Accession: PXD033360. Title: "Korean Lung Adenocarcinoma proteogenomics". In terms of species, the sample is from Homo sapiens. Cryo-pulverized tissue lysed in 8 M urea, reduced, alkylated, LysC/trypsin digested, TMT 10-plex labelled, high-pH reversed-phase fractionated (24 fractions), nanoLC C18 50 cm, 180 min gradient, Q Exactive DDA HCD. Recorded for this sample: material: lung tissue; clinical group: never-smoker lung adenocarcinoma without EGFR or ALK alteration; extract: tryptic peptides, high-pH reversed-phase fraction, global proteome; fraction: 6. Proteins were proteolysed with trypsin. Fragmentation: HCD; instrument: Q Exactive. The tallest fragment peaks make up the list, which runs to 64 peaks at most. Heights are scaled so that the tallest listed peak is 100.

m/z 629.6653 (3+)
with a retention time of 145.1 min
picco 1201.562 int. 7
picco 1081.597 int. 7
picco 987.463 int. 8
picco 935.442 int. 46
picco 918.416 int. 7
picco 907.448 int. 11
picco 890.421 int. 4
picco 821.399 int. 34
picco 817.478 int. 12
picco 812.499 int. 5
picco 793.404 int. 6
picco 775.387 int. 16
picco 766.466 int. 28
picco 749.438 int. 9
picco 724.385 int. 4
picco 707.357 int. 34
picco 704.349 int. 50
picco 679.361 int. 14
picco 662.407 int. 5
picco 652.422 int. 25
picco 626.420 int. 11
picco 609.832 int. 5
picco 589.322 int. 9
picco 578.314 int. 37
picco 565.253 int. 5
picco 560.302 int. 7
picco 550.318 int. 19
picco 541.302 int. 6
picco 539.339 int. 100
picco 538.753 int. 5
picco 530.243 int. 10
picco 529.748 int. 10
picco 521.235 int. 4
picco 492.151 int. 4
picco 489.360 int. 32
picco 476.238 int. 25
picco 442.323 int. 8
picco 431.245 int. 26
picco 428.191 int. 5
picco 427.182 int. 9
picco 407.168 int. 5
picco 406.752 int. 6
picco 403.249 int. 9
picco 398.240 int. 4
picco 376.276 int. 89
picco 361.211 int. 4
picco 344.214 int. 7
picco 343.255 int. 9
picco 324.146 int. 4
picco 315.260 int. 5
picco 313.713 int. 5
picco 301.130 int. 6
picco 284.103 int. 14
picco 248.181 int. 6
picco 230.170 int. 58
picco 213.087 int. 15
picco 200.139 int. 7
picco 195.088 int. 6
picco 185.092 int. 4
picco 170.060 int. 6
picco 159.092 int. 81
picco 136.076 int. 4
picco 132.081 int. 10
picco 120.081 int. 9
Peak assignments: 376.28 -> y1, 539.34 -> y2, 652.42 -> y3, 766.47 -> y4, 344.21 -> b2, 431.25 -> b3, 578.31 -> b4, 707.36 -> b5, 821.40 -> b6, 935.44 -> b7, 749.44 -> y4-NH3, 560.30 -> b4-H2O, 918.42 -> b7-NH3, 403.25 -> a3, 550.32 -> a4, 679.36 -> a5, 793.40 -> a6, 907.45 -> a7, 301.13 -> int NW, 120.08 -> F immonium, 136.08 -> Y immonium, 159.09 -> W immonium, 230.17 -> intact tag
Putative peptide: [+229.1629]-GGSFENNWNIYK[+229.1629] [0.99]
Modified residues: a TMT 6/10/11-plex tag on the N-terminus and a TMT 6/10/11-plex tag on K12; Molecular formula: C81[13C]8H129N19[15N]2O24; Mass error: +0.7 ppm; Cleavages seen: 10 of 11; From protein: ATP-dependent 6-phosphofructokinase, liver type (PFKL, P17858); Residues: 375-386; Protein's organism: Homo sapiens; Residues the ladder does not order: G1-G2